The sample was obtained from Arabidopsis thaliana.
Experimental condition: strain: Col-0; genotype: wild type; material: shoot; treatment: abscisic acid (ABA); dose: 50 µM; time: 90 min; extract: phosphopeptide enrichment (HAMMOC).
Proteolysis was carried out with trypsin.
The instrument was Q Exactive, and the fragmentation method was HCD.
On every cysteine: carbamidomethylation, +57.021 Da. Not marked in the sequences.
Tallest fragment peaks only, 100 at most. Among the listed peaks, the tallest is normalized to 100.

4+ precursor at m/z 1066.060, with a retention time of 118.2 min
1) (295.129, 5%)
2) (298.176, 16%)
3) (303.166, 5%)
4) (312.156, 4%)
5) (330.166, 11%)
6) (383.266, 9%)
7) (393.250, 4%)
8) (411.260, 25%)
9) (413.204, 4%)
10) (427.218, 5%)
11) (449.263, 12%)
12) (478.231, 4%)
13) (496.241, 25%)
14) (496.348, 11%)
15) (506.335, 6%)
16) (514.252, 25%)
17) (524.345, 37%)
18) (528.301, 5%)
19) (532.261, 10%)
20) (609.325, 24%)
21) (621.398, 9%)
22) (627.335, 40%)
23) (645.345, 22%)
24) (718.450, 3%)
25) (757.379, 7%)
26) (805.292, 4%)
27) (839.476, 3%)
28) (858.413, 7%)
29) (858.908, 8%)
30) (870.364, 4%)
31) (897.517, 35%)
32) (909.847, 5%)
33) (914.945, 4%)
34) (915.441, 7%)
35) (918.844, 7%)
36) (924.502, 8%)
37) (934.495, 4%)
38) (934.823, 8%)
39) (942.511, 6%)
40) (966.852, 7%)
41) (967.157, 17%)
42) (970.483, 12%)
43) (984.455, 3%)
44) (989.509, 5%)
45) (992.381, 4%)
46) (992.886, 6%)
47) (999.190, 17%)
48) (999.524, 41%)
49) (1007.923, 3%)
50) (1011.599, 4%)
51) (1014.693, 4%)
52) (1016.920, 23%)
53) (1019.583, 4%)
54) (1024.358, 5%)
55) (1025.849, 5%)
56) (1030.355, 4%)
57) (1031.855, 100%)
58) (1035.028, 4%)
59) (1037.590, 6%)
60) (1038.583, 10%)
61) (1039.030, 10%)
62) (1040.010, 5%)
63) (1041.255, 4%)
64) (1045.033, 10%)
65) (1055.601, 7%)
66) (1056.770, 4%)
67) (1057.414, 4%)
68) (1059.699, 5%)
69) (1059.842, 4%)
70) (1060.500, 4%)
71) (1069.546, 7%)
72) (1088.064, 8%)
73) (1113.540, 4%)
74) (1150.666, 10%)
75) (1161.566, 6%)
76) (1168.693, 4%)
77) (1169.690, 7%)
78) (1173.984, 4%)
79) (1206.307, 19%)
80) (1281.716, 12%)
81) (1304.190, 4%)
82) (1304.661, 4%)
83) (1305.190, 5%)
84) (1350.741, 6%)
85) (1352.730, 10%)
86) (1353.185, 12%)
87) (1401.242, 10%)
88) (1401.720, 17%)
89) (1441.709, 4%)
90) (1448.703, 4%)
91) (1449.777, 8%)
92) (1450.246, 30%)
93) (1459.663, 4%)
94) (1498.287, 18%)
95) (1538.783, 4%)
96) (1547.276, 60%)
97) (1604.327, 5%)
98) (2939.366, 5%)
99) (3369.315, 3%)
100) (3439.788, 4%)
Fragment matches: 298.176 is int(IPS), 312.156 is b3-H2O, 330.166 is b3, 411.260 is int(IPSI), 413.204 is b4-H2O, 449.263 is y8^2, 514.252 is b5-H2O, 524.345 is int(PSIIL), 532.261 is b5, 621.398 is int(PSIILP), 627.335 is b6-H2O, 645.345 is b6, 839.476 is y16-H3PO4^2, 897.517 is y8, 924.502 is b9-H2O, 942.511 is b9, 967.157 is y27^3, 989.509 is y18^2, 1031.855 is y29^3, 1037.590 is b10-H2O, 1038.583 is y20-H3PO4^2, 1039.030 is y19^2, 1055.601 is b10, 1069.546 is y30^3, 1150.666 is b11-H2O, 1168.693 is b11, 1206.307 is y34^3, 1281.716 is y12, 1304.190 is y25-H3PO4^2, 1304.661 is y24^2, 1350.741 is y13-H3PO4, 1352.730 is y26-H3PO4^2, 1353.185 is y25^2, 1401.242 is y27-H3PO4^2, 1401.720 is y26^2, 1441.709 is y27-NH3^2, 1448.703 is y13, 1449.777 is y28-H3PO4^2, 1450.246 is y27^2, 1498.287 is y29-H3PO4^2, 1538.783 is y29-NH3^2, 1547.276 is y29^2
Candidate: SIETTIPSIILPPPPPGPLS(ph)PVTTAQKS(ph)PSSLPPSLSLQR, probability 80%; SIETTIPSIILPPPPPGPLS(ph)PVTTAQKSPSS(ph)LPPSLSLQR, probability 10%; another sequence or form, probability 10%
The fragments leave the site open.
Observed mass: 4260.211 Da